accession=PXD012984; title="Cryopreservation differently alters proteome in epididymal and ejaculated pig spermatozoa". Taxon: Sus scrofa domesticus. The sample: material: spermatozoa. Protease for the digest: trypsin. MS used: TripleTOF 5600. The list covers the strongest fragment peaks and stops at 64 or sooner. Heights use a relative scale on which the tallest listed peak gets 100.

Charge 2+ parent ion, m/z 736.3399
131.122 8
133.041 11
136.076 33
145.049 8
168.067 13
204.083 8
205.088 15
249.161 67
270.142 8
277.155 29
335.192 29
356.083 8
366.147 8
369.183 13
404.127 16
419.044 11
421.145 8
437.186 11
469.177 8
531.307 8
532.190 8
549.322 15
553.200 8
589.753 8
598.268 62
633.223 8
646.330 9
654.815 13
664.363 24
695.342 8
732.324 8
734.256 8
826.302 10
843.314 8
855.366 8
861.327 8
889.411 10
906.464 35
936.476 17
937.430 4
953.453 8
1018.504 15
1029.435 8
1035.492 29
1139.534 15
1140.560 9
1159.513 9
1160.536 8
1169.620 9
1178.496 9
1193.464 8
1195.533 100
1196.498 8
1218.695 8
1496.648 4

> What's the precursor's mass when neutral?
The neutral mass is 1470.665 Da, from (m/z − 1.00728) × 2.

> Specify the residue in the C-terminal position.
K, lysine.

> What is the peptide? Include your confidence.
YIC[+57.0215]ENQDTISTK
Reliability: 99%

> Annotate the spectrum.
Imm-Y = 136.076; a2 = 249.161; b2 = 277.155; y3 = 335.192; int(C[+57.0215]EN) = 404.127; b3 = 437.186; y5-H2O = 531.307; y5 = 549.322; y10-NH3^2+ = 589.753; y10^2+ = 598.268; y6-H2O = 646.330; y11^2+ = 654.815; y6 = 664.363; y8-NH3 = 889.411; y8 = 906.464; y9 = 1035.492; y10-NH3 = 1178.496; y10 = 1195.533

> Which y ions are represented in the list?
y3, y5, y6, y8, y9, y10 and y11.

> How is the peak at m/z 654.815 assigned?
Peak at m/z 654.815, assigned y11^2+: the last 11 residues (ICENQDTISTK), charge 2+.